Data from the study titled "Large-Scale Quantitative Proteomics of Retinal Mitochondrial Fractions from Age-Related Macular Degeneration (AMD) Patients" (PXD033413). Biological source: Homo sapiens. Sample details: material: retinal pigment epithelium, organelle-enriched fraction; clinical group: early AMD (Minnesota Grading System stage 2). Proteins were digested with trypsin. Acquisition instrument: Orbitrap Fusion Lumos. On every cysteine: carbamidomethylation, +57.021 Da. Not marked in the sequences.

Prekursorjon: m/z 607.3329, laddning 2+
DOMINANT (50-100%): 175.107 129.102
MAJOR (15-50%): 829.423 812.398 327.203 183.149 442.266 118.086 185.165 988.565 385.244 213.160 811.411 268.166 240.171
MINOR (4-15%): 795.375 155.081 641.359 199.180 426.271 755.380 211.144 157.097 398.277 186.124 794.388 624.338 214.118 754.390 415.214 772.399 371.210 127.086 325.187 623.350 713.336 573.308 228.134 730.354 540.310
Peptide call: VLNVNTMGPIGV (prob. 99%)
Mods: none; Monoisotopic mass: 1212.6536 Da; Mass error: -2.0 ppm; Bonds covered: 9 of 11; Taxon: Homo sapiens; Peptide ends: one end was not made by the enzyme; Order not fixed by the main ion series: V1-L2, P9-I10
Annotated peaks: y1 = 118.086; y2 = 175.107; y4 = 385.244; y5 = 442.266; y6 = 573.308; b2 = 213.160; b3 = 327.203; b4 = 426.271; b5 = 540.310; b6 = 641.359; b7 = 772.399; b8 = 829.423; y2-H2O = 157.097; b6-H2O = 623.350; b6-NH3 = 624.338; b7-H2O = 754.390; b7-NH3 = 755.380; b8-H2O = 811.411; b8-NH3 = 812.398; a2 = 185.165; a4 = 398.277; internal-GP-CO = 127.086; internal-GP = 155.081; internal-PI-CO = 183.149; internal-NV-CO = 186.124; internal-PI = 211.144; internal-NV = 214.118; internal-LN = 228.134; internal-GPI = 268.166; internal-GPIG = 325.187